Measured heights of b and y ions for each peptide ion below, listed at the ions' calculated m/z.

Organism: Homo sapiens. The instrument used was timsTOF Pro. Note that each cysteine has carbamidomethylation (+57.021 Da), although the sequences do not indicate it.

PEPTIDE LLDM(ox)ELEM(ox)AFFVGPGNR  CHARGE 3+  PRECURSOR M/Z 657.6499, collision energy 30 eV
289.162: 40 y_2; 500.258: 39 y_5; 599.326: 59 y_6;
618.280: 50 b_5; 731.364: 100 b_6; 746.394: 37 y_7;
860.407: 60 b_7; 893.463: 42 y_8; 1007.442: 57 b_8

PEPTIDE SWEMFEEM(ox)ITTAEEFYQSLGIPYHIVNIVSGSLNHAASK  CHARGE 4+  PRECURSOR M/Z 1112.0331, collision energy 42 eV
274.119: 66 b_2; 403.161: 76 b_3; 534.202: 42 b_4;
535.783: 33 y_11++; 627.321: 28 y_6; 681.270: 50 b_5;
810.313: 31 b_6; 823.952: 58 y_16++; 884.458: 20 y_9;
939.355: 34 b_7; 954.010: 17 y_18++; 971.490: 40 y_10;
1010.552: 42 y_19++; 1039.063: 52 y_20++; 1070.559: 21 y_11;
1086.391: 32 b_8; 1139.121: 100 y_22++; 1199.475: 9 b_9;
1300.522: 34 b_10; 1472.607: 24 b_12

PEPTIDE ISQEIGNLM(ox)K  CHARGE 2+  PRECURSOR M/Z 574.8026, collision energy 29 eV
294.148: 54 y_2; 407.232: 12 y_3; 458.225: 54 b_4;
521.275: 36 y_4; 571.309: 45 b_5; 578.297: 100 y_5;
691.381: 77 y_6; 742.373: 29 b_7; 820.423: 32 y_7;
948.482: 16 y_8; 1002.492: 8 b_9; 1035.514: 23 y_9

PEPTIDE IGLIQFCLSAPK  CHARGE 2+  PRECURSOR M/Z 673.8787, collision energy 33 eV
244.166: 39 y_2; 284.197: 89 b_3; 315.203: 24 y_3;
397.281: 56 b_4; 402.235: 32 y_4; 515.319: 28 y_5;
525.340: 17 b_5; 672.408: 3 b_6; 675.349: 42 y_6;
822.418: 100 y_7; 832.439: 23 b_7; 945.523: 29 b_8;
950.476: 86 y_8; 1032.555: 9 b_9; 1063.560: 18 y_9;
1103.592: 12 b_10; 1176.645: 13 y_10; 1233.666: 13 y_11

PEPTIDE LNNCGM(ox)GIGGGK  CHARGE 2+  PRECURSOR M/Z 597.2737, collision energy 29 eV
228.134: 86 b_2; 261.156: 45 y_3; 318.177: 46 y_4;
488.283: 76 y_6; 502.208: 8 b_4; 692.340: 73 y_8;
852.370: 52 y_9; 966.413: 100 y_10; 1080.456: 56 y_11

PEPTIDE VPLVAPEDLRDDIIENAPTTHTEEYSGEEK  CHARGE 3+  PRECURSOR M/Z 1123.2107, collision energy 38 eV
310.213: 46 b_3; 405.198: 56 y_3; 409.281: 64 b_4;
462.219: 48 y_4; 549.251: 100 y_5; 660.843: 65 b_12++;
930.989: 56 b_17++; 1507.655: 38 y_13

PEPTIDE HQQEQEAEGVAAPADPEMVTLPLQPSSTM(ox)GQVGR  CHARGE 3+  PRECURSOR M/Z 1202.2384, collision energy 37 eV
568.752: 100 b_10++; 651.285: 55 b_5; 687.346: 34 y_13++;
851.364: 60 b_7; 1022.514: 52 y_19++; 1035.489: 21 y_10;
1116.516: 61 b_21++; 1164.072: 31 y_22++; 1278.571: 75 b_12;
1285.613: 59 b_24++; 1373.684: 42 y_13

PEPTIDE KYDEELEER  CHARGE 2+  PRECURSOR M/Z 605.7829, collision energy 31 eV
292.166: 17 b_2; 304.162: 20 y_2; 407.193: 50 b_3;
433.204: 34 y_3; 536.235: 22 b_4; 546.288: 60 y_4;
665.278: 24 b_5; 675.331: 51 y_5; 778.362: 9 b_6;
804.373: 99 y_6; 907.404: 25 b_7; 919.400: 81 y_7;
1036.447: 6 b_8; 1082.464: 100 y_8

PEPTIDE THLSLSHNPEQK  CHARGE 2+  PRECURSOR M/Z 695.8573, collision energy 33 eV
239.114: 89 b_2; 275.171: 61 y_2; 352.198: 49 b_3;
439.230: 70 b_4; 501.267: 16 y_4; 552.314: 51 b_5;
615.310: 100 y_5; 639.346: 53 b_6; 752.369: 68 y_6;
776.405: 52 b_7; 839.401: 70 y_7; 890.448: 41 b_8;
952.485: 29 y_8; 987.501: 18 b_9; 1039.517: 16 y_9;
1116.543: 74 b_10; 1152.601: 63 y_10

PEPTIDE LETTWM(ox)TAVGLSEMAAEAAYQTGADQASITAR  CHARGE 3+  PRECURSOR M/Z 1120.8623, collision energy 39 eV
347.204: 52 y_3; 460.288: 41 y_4; 547.320: 78 y_5;
618.357: 100 y_6; 691.339: 96 y_13++; 762.376: 27 y_15++;
778.344: 73 b_6; 861.442: 72 y_8; 879.392: 35 b_7;
932.480: 9 y_9; 989.501: 35 y_10; 1090.549: 66 y_11;
1452.708: 37 y_14; 1523.745: 23 y_15

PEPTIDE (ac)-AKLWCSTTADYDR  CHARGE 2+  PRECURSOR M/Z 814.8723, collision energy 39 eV
242.150: 84 b_2; 355.234: 88 b_3; 453.209: 100 y_3;
701.344: 67 b_5; 928.401: 85 y_8; 1274.511: 30 y_10;
1387.595: 80 y_11